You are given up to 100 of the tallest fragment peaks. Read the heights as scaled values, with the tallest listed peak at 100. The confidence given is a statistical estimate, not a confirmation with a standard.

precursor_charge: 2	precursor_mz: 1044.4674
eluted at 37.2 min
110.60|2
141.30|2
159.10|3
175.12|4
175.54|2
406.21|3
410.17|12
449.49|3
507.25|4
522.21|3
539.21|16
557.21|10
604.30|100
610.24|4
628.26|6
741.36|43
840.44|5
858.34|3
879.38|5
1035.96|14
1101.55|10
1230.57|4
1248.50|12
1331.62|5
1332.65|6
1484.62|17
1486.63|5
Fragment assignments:
m/z 175.12: y1+
m/z 406.21: y4+
m/z 410.17: b5-H2O+
m/z 507.25: y5+
m/z 539.21: b6-H2O+
m/z 557.21: b6+
m/z 604.30: y6+
m/z 610.24: b7-H2O+
m/z 628.26: b7+
m/z 741.36: y7+
m/z 840.44: y8+
m/z 858.34: b9+
m/z 1035.96: p-NH3++
m/z 1101.55: y10+
m/z 1230.57: y11+
m/z 1248.50: b12+
m/z 1331.62: y12+
m/z 1484.62: b14+
Sequences that fit:
1. (-17.03)-QASGTEAETENFVHPTGSSR, 0.99
Modifications: cyclisation to pyroglutamate on the N-terminus
Bonds covered: 11 of 19
Neutral mass: 2086.920 Da
Order not fixed by the main ion series: Q1-E6, N11-F12, G17-S19

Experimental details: Sample from Homo sapiens. The peptide ions were fragmented by HCD.